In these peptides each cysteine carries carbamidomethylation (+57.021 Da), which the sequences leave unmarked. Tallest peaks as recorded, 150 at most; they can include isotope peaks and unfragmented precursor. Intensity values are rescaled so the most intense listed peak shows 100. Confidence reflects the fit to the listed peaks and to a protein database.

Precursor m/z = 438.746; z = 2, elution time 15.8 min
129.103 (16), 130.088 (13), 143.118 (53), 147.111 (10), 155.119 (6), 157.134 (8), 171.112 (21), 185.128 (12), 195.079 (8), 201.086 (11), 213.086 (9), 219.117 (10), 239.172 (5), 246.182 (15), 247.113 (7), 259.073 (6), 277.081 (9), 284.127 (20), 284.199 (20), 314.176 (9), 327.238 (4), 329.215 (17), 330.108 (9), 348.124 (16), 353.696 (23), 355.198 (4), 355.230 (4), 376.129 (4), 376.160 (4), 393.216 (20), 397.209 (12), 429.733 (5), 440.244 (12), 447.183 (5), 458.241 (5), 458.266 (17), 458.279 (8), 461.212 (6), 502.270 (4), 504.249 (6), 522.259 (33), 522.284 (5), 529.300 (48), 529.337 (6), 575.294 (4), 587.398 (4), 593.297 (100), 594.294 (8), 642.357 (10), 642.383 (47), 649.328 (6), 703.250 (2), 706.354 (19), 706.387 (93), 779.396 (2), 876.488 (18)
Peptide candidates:
- GLLAEM[+15.9949]VK [near certain, 99%]
Modifications: oxidation on M6 | Calculated monoisotopic mass: 875.4786 Da | Bond coverage: 6 of 7 | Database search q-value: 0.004 | Observed mass: 875.477 Da | Residues the ladder does not order: G1-L2
Peak assignments: y1-H2O = 129.103, y1-NH3 = 130.088, a2 = 143.118, y1 = 147.111, int LA-CO = 157.134, b2 = 171.112, int LA = 185.128, int AE = 201.086, int M[+15.9949]V-CO = 219.117, y2 = 246.182, int M[+15.9949]V = 247.113, int EM[+15.9949]-H2O = 259.073, int EM[+15.9949] = 277.081, b3 = 284.199, int LAE = 314.176, a4 = 327.238, y3-CH4SO = 329.215, int AEM[+15.9949]-H2O = 330.108, int AEM[+15.9949] = 348.124, y6²⁺ = 353.696, b4 = 355.230, int EM[+15.9949]V = 376.160, y3 = 393.216, p-H2O²⁺ = 429.733, y4-CH4SO = 458.266, int LAEM[+15.9949] = 461.212, y4-H2O = 504.249, y4 = 522.259, y5-CH4SO = 529.300, y5-H2O = 575.294, y5 = 593.297, y5 iso1 = 594.294, y6-CH4SO = 642.383, y6 = 706.387, p = 876.488

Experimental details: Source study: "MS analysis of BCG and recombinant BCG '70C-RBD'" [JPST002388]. The sample: organism: Mycobacterium bovis BCG; medium: Sauton medium; extract: SDS-PAGE gel band, in-gel trypsin digest. Enzyme used for proteolysis: trypsin. Run on TripleTOF 5600.